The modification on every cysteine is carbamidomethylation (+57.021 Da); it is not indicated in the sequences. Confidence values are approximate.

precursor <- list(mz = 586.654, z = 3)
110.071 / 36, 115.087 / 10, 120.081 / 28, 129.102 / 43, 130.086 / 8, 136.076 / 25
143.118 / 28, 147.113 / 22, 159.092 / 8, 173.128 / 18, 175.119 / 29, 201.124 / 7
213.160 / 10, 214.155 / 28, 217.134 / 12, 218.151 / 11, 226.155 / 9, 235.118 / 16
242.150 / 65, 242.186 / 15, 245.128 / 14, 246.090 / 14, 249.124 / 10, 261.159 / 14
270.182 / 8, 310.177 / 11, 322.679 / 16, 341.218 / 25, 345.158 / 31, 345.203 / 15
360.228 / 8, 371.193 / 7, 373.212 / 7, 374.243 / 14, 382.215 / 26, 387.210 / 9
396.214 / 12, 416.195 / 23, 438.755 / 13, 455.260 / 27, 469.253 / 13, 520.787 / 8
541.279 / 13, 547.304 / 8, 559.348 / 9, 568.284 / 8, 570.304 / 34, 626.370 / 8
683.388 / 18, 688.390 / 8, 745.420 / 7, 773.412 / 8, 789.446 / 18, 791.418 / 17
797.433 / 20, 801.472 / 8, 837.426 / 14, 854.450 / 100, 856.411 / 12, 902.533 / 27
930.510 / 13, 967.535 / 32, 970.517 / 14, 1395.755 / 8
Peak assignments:
y1 +R: 175.119
y3 +FF: 469.253
y4 +T: 570.304
y5 +L: 683.388
y6 +N: 797.433
y7 +G: 854.450
y8 +I: 967.535
y12: 1395.755
b2 +HP: 235.118
b5 +KPS: 547.304
b6(2+) +P: 322.679
b7 +F: 791.418
b7(2+): 396.214
y7-NH3: 837.426
b3-H2O: 345.203
b7-H2O: 773.412
b7-H2O(2+): 387.210
immonium H: 110.071
immonium F: 120.081
Sequence: HPKPSPFIGNLTFFR
How sure: high, 99%
Modified residues: none; Calculated mass: 1756.9413 Da; Intensity explained: 37%; Precursor neutral mass: 1756.940 Da; Order not fixed by the main ion series: H1-P2, P4-S5

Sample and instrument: Species of origin: Homo sapiens. Experimental condition: clinical group: histologically normal; time: adult; material: natural killer cells; extract: SDS-PAGE gel protein fractionation; method: gel fractionation, LTQ Orbitrap Elite; fraction: 14. Protease used: trypsin. Fragmentation mode: HCD.